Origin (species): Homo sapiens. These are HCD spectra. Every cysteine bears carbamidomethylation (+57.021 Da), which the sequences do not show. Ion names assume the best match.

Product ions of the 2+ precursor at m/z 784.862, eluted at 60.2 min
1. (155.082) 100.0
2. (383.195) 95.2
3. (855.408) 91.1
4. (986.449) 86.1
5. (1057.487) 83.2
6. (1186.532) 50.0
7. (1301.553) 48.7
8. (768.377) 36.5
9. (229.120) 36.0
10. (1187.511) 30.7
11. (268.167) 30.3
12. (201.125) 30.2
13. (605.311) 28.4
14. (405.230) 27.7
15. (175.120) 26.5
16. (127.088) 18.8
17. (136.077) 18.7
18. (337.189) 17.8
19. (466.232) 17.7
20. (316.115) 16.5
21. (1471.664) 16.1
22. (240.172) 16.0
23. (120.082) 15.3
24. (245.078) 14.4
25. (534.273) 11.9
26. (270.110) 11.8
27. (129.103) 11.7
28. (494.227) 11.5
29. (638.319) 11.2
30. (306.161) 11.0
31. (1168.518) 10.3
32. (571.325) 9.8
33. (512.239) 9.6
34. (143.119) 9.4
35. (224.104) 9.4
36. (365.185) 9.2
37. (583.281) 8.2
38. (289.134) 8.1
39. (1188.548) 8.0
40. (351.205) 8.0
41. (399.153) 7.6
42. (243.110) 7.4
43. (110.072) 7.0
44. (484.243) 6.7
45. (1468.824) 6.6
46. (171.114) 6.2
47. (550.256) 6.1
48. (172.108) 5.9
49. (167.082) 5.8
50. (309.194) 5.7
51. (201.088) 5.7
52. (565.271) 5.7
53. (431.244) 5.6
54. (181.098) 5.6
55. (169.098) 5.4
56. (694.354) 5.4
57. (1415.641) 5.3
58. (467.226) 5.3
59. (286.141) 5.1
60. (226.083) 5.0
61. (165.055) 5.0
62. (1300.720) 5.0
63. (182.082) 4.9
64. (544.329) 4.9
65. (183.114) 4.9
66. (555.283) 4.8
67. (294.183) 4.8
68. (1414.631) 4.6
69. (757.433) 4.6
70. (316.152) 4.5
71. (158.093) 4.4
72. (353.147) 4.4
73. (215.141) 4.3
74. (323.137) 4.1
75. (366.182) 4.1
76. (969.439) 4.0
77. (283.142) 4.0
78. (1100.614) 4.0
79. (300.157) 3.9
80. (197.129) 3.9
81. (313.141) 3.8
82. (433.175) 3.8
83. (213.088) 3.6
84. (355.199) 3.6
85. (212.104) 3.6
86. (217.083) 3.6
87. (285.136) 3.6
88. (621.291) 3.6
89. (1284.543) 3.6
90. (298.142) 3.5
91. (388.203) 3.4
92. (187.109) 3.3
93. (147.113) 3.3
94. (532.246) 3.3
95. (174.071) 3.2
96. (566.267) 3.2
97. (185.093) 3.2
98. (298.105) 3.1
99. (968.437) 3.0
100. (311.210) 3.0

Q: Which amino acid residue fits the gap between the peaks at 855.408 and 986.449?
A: The observed gap, 131.041, agrees with the residue mass of methionine (M), 131.040.

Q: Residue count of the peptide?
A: It contains 14 residues.

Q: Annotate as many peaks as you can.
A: 175.120 is y(1) +R, 306.161 is y(2) +M, 405.230 is y(3) +V, 534.273 is y(4) +E, 605.311 is y(5) +A, 768.377 is y(6) +Y, 855.408 is y(7) +S, 986.449 is y(8) +M, 1057.487 is y(9) +A, 1186.532 is y(10) +E, 1301.553 is y(11) +D, 1414.631 is y(12) +I, 1471.664 is y(13) +G, 155.082 is b(2) +PG, 268.167 is b(3) +I, 383.195 is b(4) +D, 512.239 is b(5) +E, 583.281 is b(6) +A, 158.093 is y(1)-NH3, 289.134 is y(2)-NH3, 388.203 is y(3)-NH3, 968.437 is y(8)-H2O, 1168.518 is y(10)-H2O, 365.185 is b(4)-H2O, 494.227 is b(5)-H2O, 565.271 is b(6)-H2O, 127.088 is a(2), 240.172 is a(3), 355.199 is a(4), 484.243 is a(5), 555.283 is a(6), 143.119 is internal-GI-CO, 171.114 is internal-GI, 201.088 is internal-EA, 201.125 is internal-ID-CO, 217.083 is internal-DE-CO, 229.120 is internal-ID, 245.078 is internal-DE, 286.141 is internal-GID, 298.105 is internal-DEA-H2O, 300.157 is internal-AEV, 316.115 is internal-DEA, 136.077 is immonium Y, 1415.641 is y(12) M+1

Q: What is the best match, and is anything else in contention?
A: PGIDEAMSYAEVMR 0.99